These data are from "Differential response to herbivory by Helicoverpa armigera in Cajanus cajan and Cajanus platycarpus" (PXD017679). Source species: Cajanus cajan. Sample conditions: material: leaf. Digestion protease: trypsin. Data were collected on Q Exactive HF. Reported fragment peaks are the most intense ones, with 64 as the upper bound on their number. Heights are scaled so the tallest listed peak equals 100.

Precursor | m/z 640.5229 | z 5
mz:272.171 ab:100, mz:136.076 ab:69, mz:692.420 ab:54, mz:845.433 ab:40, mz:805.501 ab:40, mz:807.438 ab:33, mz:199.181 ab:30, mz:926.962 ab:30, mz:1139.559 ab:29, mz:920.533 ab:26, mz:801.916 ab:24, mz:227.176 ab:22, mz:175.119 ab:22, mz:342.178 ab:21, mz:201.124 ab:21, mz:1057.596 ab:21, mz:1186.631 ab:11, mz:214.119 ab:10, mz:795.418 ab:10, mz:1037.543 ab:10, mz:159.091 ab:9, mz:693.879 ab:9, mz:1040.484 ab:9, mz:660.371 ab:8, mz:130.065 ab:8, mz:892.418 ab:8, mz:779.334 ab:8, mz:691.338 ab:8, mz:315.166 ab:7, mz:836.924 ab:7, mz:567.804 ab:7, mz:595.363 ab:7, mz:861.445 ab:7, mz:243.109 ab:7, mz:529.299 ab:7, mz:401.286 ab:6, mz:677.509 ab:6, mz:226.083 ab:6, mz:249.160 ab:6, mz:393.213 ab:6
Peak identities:
| m/z | ion |
|---|---|
| 175.119 | y1 +R |
| 401.286 | y3 +LL |
| 595.363 | y5 +GH |
| 692.420 | y6 +P |
| 805.501 | y7 +L |
| 920.533 | y8 +D |
| 1057.596 | y9 +H |
| 529.299 | y9++ |
| 1186.631 | y10 +E |
| 693.879 | y12++ +SL |
| 801.916 | y14++ +SE |
| 845.433 | y15++ +S |
| 926.962 | y16++ +Y |
| 214.119 | b2 +VN |
| 342.178 | b3 +Q |
| 836.924 | y15-NH3++ |
| 199.181 | LL-CO internal |
| 201.124 | SL internal |
| 227.176 | LL internal |
| 243.109 | NQ internal |
| 315.166 | ADK internal |
| 136.076 | Y immonium |
| 159.091 | W immonium |
Best hit: VNQIADKYWDLYSSESLEHDLPGHLLR [0.99]
Elemental formula: C144H216N38O45
Precursor mass error: -0.0 ppm
Intensity explained: 65%
Bond coverage: 14 of 26
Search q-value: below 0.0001
Taxon: Cajanus cajan
Order taken from the database: V1-N2, I4-L11, S14-E15, S16-L17, G23-H24